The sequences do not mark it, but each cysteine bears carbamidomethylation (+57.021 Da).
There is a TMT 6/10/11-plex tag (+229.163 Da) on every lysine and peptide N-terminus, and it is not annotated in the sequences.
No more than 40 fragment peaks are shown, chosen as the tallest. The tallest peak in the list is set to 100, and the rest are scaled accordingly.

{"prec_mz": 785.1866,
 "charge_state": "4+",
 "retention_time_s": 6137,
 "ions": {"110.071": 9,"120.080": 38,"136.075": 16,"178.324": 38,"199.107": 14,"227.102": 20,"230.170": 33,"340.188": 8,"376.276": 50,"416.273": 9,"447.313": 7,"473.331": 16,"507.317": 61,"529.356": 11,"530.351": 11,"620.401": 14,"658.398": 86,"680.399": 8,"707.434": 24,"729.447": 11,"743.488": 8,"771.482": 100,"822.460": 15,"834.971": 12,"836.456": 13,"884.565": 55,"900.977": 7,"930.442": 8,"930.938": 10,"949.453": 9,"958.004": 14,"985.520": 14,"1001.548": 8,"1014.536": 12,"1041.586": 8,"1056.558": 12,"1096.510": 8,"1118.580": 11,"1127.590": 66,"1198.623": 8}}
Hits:
1. SVLELIPELNEKEEAYN[Deamidated]SLMK | confident
Elemental formula: C132[13C]12H236N27[15N]3O44S; Precursor mass error: -0.4 ppm; Explained intensity: 77%; Bond coverage: 16 of 20; Neutral mass: 3136.717 Da; Stretches of unproven order: S1-V2, P7-E8, K12-E14
Labelled peaks:
immonium Y	136.075
int(PE-CO)	199.107
int(PE)	227.102
intact tag	230.170
int(IPE)	340.188
y1	376.276
b2	416.273
y2	507.317
b3	529.356
y3	620.401
b4	658.398
y4	707.434
a5	743.488
b5	771.482
y5	822.460
y10 2+	836.456
b6	884.565
y11 2+	900.977
y12 2+	958.004
y6	985.520
y13 2+	1014.536
b14 2+	1041.586
y7	1056.558
y15-H2O 2+	1118.580
y15 2+	1127.590

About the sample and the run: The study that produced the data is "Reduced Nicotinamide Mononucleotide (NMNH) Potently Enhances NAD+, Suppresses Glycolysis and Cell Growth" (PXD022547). The origin of the sample is Homo sapiens. Recorded for this sample: material: cultured cells. The proteins underwent trypsin digestion. Measured on Orbitrap Fusion Lumos (HCD).